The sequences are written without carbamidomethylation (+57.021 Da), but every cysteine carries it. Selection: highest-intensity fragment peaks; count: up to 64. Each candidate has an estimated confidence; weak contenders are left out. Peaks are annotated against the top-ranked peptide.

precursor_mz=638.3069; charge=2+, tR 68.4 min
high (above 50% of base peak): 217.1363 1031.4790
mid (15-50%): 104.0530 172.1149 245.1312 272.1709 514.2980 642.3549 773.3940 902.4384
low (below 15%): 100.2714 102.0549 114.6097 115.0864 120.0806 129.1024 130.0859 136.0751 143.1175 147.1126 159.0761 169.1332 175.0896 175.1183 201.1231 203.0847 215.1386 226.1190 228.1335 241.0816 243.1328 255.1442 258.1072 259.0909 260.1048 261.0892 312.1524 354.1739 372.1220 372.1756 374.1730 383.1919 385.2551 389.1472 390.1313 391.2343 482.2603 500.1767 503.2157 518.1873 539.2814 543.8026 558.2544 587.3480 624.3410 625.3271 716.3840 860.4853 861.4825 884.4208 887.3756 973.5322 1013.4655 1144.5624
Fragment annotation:
y1	175.1183
y2	272.1709
y3	385.2551
y4	514.2980
y5	642.3549
y6	773.3940
y7	902.4384
y8	1031.4790
y9	1144.5624
b2	245.1312
b3	374.1730
b4	503.2157
y2-NH3	255.1442
y5-H2O	624.3410
y5-NH3	625.3271
y7-H2O	884.4208
y8-H2O	1013.4655
a2	217.1363
internal-LE-CO	215.1386
internal-EE-H2O	241.0816
internal-LE	243.1328
internal-QE	258.1072
internal-EE	259.0909
internal-MQ	260.1048
internal-EM	261.0892
internal-EEM-H2O	372.1220
internal-LEE	372.1756
internal-EMQ	389.1472
internal-EEM	390.1313
internal-EEMQ	518.1873
imm(E)	102.0549
imm(M)	104.0530
Candidate: MLEEMQEIPR (very strong)
Modifications: none
Theoretical neutral mass: 1274.5999 Da
Precursor mass error: -0.5 ppm
Share of listed intensity explained: 78%
Bond coverage: 9 of 9
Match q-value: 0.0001
Protein match: Cyanate hydratase (CYN, A0A176VHU2)
Protein's organism: Marchantia polymorpha
Observed mass: 1274.599 Da
Order not fixed by the main ion series: none

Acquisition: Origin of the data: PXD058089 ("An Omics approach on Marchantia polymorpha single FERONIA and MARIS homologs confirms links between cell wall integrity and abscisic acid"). In terms of species, the sample is from Marchantia polymorpha. Sample conditions: run type: fraction series; material: thallus with rhizoids; pooled conditions: Tak-1, Tak-2, Mpfer-1, Mpmri-1; extract: strong cation exchange fractionation; fraction: SCX fraction 5. The protease here was trypsin. Peptides were fragmented with HCD and the spectra were recorded on Q Exactive Plus.